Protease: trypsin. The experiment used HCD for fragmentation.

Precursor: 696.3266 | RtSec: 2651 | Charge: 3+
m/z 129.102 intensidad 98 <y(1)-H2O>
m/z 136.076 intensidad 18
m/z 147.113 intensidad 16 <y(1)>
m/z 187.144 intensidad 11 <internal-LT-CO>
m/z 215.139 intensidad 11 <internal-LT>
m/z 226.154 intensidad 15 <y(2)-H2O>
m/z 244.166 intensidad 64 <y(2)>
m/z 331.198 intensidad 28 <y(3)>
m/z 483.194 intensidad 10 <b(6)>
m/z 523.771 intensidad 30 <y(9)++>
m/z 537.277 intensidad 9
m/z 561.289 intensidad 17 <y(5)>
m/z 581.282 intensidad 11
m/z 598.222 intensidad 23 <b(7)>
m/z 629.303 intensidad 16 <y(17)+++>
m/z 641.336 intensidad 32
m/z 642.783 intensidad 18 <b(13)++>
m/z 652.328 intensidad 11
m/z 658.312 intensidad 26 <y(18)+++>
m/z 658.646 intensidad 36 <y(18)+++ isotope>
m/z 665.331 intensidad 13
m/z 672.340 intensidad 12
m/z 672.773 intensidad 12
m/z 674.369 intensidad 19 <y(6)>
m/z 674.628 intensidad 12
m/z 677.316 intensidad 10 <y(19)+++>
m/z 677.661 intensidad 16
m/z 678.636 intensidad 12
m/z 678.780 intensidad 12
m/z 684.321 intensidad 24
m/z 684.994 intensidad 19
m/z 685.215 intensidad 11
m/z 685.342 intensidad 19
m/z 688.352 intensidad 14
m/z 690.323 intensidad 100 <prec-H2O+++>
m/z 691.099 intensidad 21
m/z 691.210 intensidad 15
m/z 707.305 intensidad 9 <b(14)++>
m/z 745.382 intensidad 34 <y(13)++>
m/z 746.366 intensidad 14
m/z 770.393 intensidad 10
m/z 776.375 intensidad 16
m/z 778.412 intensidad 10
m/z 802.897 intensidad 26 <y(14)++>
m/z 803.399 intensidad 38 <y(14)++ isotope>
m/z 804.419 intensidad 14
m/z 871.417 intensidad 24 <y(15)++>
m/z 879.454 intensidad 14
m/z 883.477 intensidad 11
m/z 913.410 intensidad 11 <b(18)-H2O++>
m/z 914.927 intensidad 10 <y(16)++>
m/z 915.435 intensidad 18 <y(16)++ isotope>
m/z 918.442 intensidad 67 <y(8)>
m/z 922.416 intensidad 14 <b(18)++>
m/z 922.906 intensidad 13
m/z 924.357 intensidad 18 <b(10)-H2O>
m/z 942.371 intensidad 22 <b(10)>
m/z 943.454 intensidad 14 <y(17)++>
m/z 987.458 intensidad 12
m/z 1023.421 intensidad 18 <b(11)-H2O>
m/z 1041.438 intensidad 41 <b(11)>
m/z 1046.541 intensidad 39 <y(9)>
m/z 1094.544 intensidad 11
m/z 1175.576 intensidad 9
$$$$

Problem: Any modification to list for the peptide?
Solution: Yes; deamidation on N7.

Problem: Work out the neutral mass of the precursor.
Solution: Neutral mass: 2085.958 Da; formula: (m/z − 1.00728) × 3.

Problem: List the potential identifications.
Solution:
* GGSGSHN[+0.9840]WGTVKDELTESPK (confidence 99%)